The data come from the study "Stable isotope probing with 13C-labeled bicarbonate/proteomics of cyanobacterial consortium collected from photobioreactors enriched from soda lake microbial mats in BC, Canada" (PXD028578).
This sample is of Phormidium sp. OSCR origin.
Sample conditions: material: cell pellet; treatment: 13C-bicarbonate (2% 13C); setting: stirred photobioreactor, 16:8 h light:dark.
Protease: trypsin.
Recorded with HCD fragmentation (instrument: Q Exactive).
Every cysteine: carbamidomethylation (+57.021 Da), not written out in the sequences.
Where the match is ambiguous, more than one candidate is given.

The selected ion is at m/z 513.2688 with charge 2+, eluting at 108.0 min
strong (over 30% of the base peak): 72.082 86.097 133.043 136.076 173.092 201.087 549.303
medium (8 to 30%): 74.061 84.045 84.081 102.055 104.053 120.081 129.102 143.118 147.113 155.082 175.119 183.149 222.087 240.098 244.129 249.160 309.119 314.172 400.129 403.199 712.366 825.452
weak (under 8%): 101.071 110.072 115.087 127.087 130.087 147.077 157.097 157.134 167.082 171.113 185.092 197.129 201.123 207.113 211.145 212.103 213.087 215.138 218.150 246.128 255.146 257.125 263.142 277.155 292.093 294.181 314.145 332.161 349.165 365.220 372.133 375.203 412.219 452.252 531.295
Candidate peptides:
1. AELYPSFAK (prob. 99%)
PTMs: none
Molecular formula: C49H72N10O14
Calculated monoisotopic mass: 1024.5229 Da
Precursor mass error: +0.1 ppm
Bonds covered: 7 of 8
Termini: one end was not made by the enzyme
Residues whose order the peaks leave open: A1-E2
Fragment matches: y1 = 147.113, y2 = 218.150, y3 = 365.220, y4 = 452.252, y5 = 549.303, y6 = 712.366, y7 = 825.452, b2 = 201.087, b3 = 314.172, y1-H2O = 129.102, y1-NH3 = 130.087, y2-NH3 = 201.123, y5-H2O = 531.295, a2 = 173.092, internal-PS-CO = 157.097, internal-PS-H2O = 167.082, internal-PS = 185.092, internal-LY-CO = 249.160, internal-LY = 277.155, internal-PSF = 332.161, internal-PSFA = 403.199, E-H2O immonium = 84.045, K-NH3 immonium = 84.081, L/I immonium = 86.097, E immonium = 102.055, F immonium = 120.081, Y immonium = 136.076